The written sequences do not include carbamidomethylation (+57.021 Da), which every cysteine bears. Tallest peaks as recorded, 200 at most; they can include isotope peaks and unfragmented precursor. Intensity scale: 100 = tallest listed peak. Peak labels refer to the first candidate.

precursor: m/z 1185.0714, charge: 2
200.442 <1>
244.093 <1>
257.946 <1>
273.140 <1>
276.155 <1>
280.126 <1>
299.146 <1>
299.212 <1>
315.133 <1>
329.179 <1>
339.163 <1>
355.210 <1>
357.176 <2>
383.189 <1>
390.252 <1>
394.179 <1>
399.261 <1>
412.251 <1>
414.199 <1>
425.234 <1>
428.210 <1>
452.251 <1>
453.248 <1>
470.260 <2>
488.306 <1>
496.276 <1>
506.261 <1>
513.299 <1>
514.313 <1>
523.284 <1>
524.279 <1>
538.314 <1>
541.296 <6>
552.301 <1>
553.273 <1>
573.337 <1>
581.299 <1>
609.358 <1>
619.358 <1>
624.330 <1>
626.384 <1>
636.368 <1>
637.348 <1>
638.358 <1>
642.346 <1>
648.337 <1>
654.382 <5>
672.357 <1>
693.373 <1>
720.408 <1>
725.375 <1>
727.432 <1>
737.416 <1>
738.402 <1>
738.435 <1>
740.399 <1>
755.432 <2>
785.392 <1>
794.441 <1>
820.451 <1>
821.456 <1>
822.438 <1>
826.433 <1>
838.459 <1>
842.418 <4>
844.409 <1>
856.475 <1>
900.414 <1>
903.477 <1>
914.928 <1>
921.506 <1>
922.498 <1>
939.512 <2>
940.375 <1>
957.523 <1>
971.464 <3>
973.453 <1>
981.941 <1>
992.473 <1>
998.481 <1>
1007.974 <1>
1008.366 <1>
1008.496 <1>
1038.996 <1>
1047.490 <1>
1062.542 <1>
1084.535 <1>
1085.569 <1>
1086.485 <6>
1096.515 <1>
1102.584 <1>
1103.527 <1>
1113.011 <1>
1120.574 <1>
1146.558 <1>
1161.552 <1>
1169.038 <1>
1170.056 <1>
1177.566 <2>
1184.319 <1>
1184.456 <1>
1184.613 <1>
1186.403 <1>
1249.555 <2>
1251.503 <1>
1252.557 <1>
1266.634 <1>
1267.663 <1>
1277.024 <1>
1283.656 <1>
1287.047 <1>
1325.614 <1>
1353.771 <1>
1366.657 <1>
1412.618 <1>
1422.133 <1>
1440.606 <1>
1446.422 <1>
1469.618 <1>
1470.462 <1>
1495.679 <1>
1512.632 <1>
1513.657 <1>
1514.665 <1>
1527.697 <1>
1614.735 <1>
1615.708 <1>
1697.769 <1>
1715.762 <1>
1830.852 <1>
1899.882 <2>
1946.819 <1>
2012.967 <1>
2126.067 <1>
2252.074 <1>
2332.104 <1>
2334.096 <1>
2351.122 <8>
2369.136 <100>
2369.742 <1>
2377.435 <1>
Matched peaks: 276.155 is y2, 488.306 is y4, 648.337 is y5, 785.392 is y6, 842.418 is y7, 971.464 is y8, 1086.485 is y9, 1249.555 is y10, 1412.618 is y11, 1513.657 is y12, 1614.735 is y13, 1715.762 is y14, 914.928 is y15++, 1899.882 is y16, 2012.967 is y17, 2126.067 is y18, 244.093 is b2, 357.176 is b3, 470.260 is b4, 541.296 is b5, 654.382 is b6, 755.432 is b7, 856.475 is b8, 957.523 is b9, 1120.574 is b10, 1283.656 is b11, 1527.697 is b13, 1047.490 is b18++, 1697.769 is y14-H2O, 998.481 is y17-NH3++, 339.163 is b3-H2O, 452.251 is b4-H2O, 523.284 is b5-H2O, 524.279 is b5-NH3, 636.368 is b6-H2O, 637.348 is b6-NH3, 737.416 is b7-H2O, 738.402 is b7-NH3, 838.459 is b8-H2O, 939.512 is b9-H2O, 1102.584 is b10-H2O, 1266.634 is b11-NH3, 981.941 is b17-H2O++, 1038.996 is b18-NH3++, 329.179 is a3, 513.299 is a5, 626.384 is a6, 727.432 is a7, 2369.136 is parent, 399.261 is LALT internal, 1514.665 is y12 M+1
Match: ENLLALTTTYYN(+0.98)EGHCVLEK, probability 0.99
Modified residues: deamidation on N12 | Chemical formula: C104H161N25O36S | Calculated monoisotopic mass: 2368.1257 Da | Mass error: +1.1 ppm | Backbone bonds with an ion: 16 of 19 | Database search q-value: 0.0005 | Organism: Mus musculus | Measured neutral mass: 2368.128 Da

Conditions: The sample under study is from Mus musculus. Recorded for this sample: material: sperm from caudal epididymis; time: 8 weeks old; multiplexed genotypes: Tmem232 knockout and wild type. Digestion enzyme: trypsin. Tandem mass spectra were obtained on timsTOF Pro. Where isotope peaks gave a fragment's charge, it was converted to its singly charged m/z.